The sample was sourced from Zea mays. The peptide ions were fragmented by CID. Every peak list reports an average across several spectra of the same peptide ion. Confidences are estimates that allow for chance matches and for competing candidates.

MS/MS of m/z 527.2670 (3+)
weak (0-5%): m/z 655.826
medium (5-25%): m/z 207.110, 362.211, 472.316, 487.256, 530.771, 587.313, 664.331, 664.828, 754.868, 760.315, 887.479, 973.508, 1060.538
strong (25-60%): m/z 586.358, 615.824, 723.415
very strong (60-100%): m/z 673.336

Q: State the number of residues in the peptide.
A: Residue count: 14.

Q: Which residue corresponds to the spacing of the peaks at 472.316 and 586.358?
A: A gap of 114.042 fits asparagine (N), residue mass 114.043.

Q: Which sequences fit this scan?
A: {"AYN[Deamidated]GLSSYHNALLR": "confident, 99%"}

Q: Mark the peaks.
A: 207.110 a2, 362.211 y6(2+), 472.316 y4, 487.256 y8(2+), 530.771 y9(2+), 586.358 y5, 587.313 y10(2+), 615.824 y11(2+), 664.331 y12-H2O(2+), 664.828 y12-NH3(2+), 673.336 y12(2+), 723.415 y6, 754.868 y13(2+), 973.508 y8, 1060.538 y9